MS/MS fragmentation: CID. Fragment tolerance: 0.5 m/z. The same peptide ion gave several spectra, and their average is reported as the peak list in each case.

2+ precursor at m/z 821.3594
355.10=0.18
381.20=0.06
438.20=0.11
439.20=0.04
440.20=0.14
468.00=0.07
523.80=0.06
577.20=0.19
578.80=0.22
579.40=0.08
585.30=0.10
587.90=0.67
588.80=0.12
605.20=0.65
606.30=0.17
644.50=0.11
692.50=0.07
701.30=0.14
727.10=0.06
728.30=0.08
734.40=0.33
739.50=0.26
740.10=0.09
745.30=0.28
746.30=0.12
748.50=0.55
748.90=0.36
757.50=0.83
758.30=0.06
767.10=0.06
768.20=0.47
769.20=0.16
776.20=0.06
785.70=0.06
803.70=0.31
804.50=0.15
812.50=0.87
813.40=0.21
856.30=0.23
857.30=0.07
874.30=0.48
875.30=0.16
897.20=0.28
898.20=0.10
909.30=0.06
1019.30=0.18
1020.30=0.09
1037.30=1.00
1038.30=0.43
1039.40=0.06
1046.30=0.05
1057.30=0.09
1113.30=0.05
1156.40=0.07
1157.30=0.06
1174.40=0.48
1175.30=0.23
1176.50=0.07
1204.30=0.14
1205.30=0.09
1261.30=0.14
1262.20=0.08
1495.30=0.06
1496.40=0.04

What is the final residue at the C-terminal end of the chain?
Lysine (K).

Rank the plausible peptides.
Q[Gln->pyro-Glu]ENIHYEC[Carbamidomethyl]FGPHK, probability 99%

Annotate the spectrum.
381.20	y3
438.20	y4
585.30	y5
745.30	y6
874.30	y7
1037.30	y8
1174.40	y9
587.90	y9++
644.50	y10++
701.30	y11++
355.10	b3
468.00	b4
605.20	b5
768.20	b6
897.20	b7
1057.30	b8
1204.30	b9
1261.30	b10
748.50	b12++
728.30	y6-NH3
856.30	y7-H2O
1019.30	y8-H2O
1156.40	y9-H2O
578.80	y9-H2O++
577.20	a5
440.20	a4 or b7-H2O++
812.50	parent-H2O++
439.20	y4 iso1
606.30	b5 iso1
746.30	y6 iso1
769.20	b6 iso1
875.30	y7 iso1
898.20	b7 iso1
1038.30	y8 iso1
1175.30	y9 iso1
1205.30	b9 iso1
1262.20	b10 iso1

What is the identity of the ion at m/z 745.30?
The peak at m/z 745.30 is assigned to y6, which represents the last 6 residues (CFGPHK), charge 1+.

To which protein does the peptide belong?
Flavohemoprotein (hmp, P24232), residues 382 to 394.

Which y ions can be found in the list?
y3, y4, y5, y6, y7, y8, y9, y10 and y11.